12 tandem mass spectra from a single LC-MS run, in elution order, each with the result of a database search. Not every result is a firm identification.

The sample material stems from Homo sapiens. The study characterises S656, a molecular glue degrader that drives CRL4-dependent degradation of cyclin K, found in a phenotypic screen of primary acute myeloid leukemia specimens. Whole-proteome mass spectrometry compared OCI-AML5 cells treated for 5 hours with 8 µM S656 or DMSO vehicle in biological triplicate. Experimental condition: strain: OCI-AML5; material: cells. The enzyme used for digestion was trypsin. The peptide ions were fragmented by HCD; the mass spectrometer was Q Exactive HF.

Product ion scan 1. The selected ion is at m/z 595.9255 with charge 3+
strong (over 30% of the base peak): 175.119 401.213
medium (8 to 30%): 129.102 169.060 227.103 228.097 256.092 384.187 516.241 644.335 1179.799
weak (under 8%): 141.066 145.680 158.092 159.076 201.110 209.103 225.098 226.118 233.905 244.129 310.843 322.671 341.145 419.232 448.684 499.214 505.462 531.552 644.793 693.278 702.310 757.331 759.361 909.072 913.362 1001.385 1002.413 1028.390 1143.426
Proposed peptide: [+26.0157]-DNQDREENDKDPER [90%]
Protein match: Eukaryotic translation initiation factor 3 subunit A (EIF3A, Q14152)
Precursor neutral mass: 1784.755 Da
Stretches of unproven order: D1-N2, Q3-E7, P12-E13
Identified fragments:
ion	m/z
y1-NH3	158.092
y1	175.119
y3^2	201.110
PE internal	227.103
a2	228.097
DK internal	244.129
b2	256.092
y5^2	322.671
y3-NH3	384.187
y3	401.213
y4-NH3	499.214
y4	516.241
y5	644.335
b11^2	693.278
y12-NH3^2	757.331
y6	759.361
b7	913.362

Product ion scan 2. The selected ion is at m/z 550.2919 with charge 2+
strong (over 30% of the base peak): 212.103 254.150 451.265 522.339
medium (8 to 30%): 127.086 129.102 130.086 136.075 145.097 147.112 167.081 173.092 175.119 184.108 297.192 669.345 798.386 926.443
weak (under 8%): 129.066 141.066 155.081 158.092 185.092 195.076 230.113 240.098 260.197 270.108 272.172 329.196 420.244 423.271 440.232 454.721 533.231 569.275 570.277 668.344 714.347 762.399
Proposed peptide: [+26.0157]-NAEQAATQLK [35%]
Precursor neutral mass: 1098.569 Da
Identified fragments:
ion	m/z
y1-H2O	129.102
y1-NH3	130.086
b1	141.066
y1	147.112
a2	184.108
b2-NH3	195.076
b2	212.103
y2	260.197

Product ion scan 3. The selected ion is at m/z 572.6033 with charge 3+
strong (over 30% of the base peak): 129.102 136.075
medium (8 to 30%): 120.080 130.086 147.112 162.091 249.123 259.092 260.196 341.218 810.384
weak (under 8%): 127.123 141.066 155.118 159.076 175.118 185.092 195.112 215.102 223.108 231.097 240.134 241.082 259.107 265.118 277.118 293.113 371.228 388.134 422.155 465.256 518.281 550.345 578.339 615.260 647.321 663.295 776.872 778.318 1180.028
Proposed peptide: [+26.0157]-YSEKEDKYEEEIK [80%]
Precursor neutral mass: 1714.788 Da
Identified fragments:
ion	m/z
y1-H2O	129.102
y1-NH3	130.086
immonium Y	136.075
y1	147.112
a1	162.091
EE-CO internal	231.097
EE-H2O internal	241.082
a2	249.123
EE internal	259.092
b2-H2O	259.107
y2	260.196
YE-CO internal	265.118
b2	277.118
YE internal	293.113
y3-H2O	371.228
EEE internal	388.134
YEE internal	422.155
y4	518.281
y5	647.321
b5	663.295
b6	778.318
y6	810.384

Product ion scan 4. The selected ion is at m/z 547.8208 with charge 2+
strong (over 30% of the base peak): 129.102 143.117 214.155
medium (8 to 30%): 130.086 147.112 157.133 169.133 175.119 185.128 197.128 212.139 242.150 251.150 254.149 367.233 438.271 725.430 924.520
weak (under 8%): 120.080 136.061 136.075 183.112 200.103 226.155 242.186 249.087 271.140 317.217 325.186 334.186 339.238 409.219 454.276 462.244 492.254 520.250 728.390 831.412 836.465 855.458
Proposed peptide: [+26.0157]-GLGAKKFYGK [35%]
Precursor neutral mass: 1093.627 Da
Identified fragments:
ion	m/z
immonium F	120.080
y1-H2O	129.102
y1-NH3	130.086
immonium Y	136.075
y1	147.112
a2	169.133
b2	197.128
a3	226.155
LGA internal	242.150
b3	254.149
b4	325.186

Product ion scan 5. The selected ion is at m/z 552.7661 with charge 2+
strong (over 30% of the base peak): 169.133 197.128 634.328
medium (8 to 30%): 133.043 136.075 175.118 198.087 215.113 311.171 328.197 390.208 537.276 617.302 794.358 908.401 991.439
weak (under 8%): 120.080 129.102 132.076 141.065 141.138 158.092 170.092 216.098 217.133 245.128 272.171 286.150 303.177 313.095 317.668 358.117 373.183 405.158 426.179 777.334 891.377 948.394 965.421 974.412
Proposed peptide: [+26.0157]-IGNC[+57.0215]PFSQR [85%]
Precursor neutral mass: 1103.518 Da
Stretches of unproven order: none
Identified fragments:
ion	m/z
immonium F	120.080
immonium C(cam)	133.043
y1-NH3	158.092
a2	169.133
y1	175.118
b2	197.128
SQ-H2O internal	198.087
SQ internal	216.098
PF-CO internal	217.133
PF internal	245.128
y2-NH3	286.150
y2	303.177
b3	311.171
y5^2	317.668
y3-NH3	373.183
y3	390.208
C[+57.0215]PF internal	405.158
y4	537.276
y5-NH3	617.302
y5	634.328
y6-NH3	777.334
y6	794.358
y7-NH3	891.377
y7	908.401
y8-NH3	948.394
y8	965.421

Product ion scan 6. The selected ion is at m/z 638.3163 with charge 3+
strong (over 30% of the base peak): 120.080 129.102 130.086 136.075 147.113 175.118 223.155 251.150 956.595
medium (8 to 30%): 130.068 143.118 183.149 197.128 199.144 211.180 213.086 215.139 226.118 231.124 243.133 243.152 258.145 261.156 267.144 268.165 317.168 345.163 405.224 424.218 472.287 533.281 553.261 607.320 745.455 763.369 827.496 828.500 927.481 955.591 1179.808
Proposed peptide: [+26.0157]-LQHQTELENQLEYNK [90%]
Protein match: Serine/threonine-protein kinase TAO3 (TAOK3, Q9H2K8)
Precursor neutral mass: 1911.927 Da
Stretches of unproven order: L1-Q2, T5-E6, L7-L11
Identified fragments:
ion	m/z
y1-H2O	129.102
y1-NH3	130.086
immonium Y	136.075
y1	147.113
y2	261.156
b4^2	267.144
b2	268.165
b3	405.224
y3	424.218
b4	533.281
y4	553.261
b6	763.369

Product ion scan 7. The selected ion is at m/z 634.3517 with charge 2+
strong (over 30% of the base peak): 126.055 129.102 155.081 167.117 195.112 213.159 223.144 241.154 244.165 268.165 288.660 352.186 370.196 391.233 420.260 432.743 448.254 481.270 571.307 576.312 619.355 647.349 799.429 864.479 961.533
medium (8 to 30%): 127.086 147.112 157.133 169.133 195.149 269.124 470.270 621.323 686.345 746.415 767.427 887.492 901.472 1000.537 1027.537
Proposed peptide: [+26.0157]-LTEVLTDSHVK [65%]
Precursor neutral mass: 1266.689 Da
Identified fragments:
ion	m/z
y1-H2O	129.102
y1	147.112
a2	213.159
b2-H2O	223.144
b2	241.154
b3-H2O	352.186
b3	370.196
y4	470.270
y6	686.345
y7	799.429
y9	1027.537

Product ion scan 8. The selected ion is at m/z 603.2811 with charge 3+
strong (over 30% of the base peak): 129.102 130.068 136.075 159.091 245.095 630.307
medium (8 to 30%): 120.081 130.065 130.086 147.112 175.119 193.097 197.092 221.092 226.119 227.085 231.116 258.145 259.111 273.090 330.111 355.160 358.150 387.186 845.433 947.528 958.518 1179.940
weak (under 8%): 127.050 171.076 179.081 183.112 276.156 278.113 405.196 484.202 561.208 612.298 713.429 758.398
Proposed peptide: [+26.0157]-DMGYGNWISKPQEEK [85%]
Protein match: Double-stranded RNA-specific adenosine deaminase (ADAR, P55265)
Precursor neutral mass: 1806.821 Da
Stretches of unproven order: D1-M2, Y4-W7, P11-Q12
Identified fragments:
ion	m/z
y1-H2O	129.102
y2-NH3^2	130.068
y1-NH3	130.086
immonium Y	136.075
y1	147.112
immonium W	159.091
GY-CO internal	193.097
GY internal	221.092
PQ internal	226.119
a2	245.095
y2-H2O	258.145
b2	273.090
y2	276.156
GYG internal	278.113
b3	330.111
PQE internal	355.160
GNW internal	358.150
y3-H2O	387.186
y3	405.196
PQEE internal	484.202
y5-H2O	612.298
y5	630.307
y6	758.398
y7	845.433
y8	958.518

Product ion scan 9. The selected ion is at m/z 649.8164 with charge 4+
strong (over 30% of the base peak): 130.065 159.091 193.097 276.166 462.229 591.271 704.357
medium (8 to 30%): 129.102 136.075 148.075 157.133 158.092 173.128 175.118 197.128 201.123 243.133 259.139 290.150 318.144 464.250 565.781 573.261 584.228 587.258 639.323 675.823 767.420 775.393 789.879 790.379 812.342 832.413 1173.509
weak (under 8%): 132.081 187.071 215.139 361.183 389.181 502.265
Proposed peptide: [+57.0215]-YPALHKPENQDIDWGALEGETR [75%]
Precursor neutral mass: 2595.236 Da
Identified fragments:
ion	m/z
immonium Y	136.075
y1-NH3	158.092
immonium W	159.091
y1	175.118
EG internal	187.071
a1	193.097
LE-CO internal	215.139
LE internal	243.133
y2-NH3	259.139
y2	276.166
a2	290.150
b2	318.144
a3	361.183
b3	389.181
y4	462.229
b4	502.265
y5-H2O	573.261
PENQD internal	584.228
y5	591.271
b5	639.323
b11^2	675.823
y6	704.357
b6	767.420
y7	775.393
b13^2	789.879
b13^2 isotope	790.379
y8	832.413

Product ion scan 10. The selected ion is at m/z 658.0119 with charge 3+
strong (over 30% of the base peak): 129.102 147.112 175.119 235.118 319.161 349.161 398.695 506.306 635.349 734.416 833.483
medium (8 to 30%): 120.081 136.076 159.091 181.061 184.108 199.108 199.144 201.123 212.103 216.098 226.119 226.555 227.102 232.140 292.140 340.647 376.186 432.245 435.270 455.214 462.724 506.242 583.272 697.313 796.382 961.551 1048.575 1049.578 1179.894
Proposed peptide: [+26.0157]-ANHPHNVQSQVVEAFIR [90%]
Protein match: Death domain-containing protein CRADD (CRADD, P78560)
Precursor neutral mass: 1971.014 Da
Stretches of unproven order: A1-N2, P4-H5, F15-I16
Identified fragments:
ion	m/z
immonium F	120.081
y1	175.119
a2	184.108
VV internal	199.144
b2	212.103
QS internal	216.098
HP internal	235.118
b5^2	292.140
b6-NH3^2	340.647
b3	349.161
b7^2	398.695
y3	435.270
b8^2	462.724
b9^2	506.242
y4	506.306
b5	583.272
y5	635.349
b6	697.313
y6	734.416
b7	796.382
y7	833.483
y8	961.551
y9	1048.575
y9 isotope	1049.578

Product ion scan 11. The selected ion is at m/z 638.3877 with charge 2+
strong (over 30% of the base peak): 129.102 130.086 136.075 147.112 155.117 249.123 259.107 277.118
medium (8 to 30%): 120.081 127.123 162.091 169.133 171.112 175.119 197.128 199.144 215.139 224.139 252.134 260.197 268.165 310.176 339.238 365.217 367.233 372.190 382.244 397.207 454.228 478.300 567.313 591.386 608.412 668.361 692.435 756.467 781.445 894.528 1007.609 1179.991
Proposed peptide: [+26.0157]-KNILLTIGSYK [90%]
Protein match: Multifunctional protein CAD (CAD, P27708)
Precursor neutral mass: 1274.761 Da
Stretches of unproven order: none
Identified fragments:
ion	m/z
a1	127.123
y1-H2O	129.102
y1-NH3	130.086
immonium Y	136.075
y1	147.112
b1	155.117
IG internal	171.112
LT-H2O internal	197.128
LT internal	215.139
b2-NH3	252.134
y2	310.176
b3-NH3	365.217
b3	382.244
y3	397.207
y4	454.228
b4-NH3	478.300
y5	567.313
b5-NH3	591.386
b5	608.412
y6	668.361
b6-NH3	692.435
y7	781.445
y8	894.528
y9	1007.609

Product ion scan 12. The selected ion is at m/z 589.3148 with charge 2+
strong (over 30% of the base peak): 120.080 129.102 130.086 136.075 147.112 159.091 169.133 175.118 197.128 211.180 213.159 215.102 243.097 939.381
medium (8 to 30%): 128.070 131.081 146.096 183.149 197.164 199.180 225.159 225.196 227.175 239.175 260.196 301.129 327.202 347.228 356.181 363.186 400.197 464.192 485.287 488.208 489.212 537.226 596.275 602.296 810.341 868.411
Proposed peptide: [+26.0157]-SELVNWYLK [80%]
Precursor neutral mass: 1176.615 Da
Identified fragments:
ion	m/z
y1-H2O	129.102
y1-NH3	130.086
immonium Y	136.075
y1	147.112
immonium W	159.091
a2	215.102
b2	243.097
y2	260.196
LVN internal	327.202
b3	356.181
VNW internal	400.197
NWY internal	464.192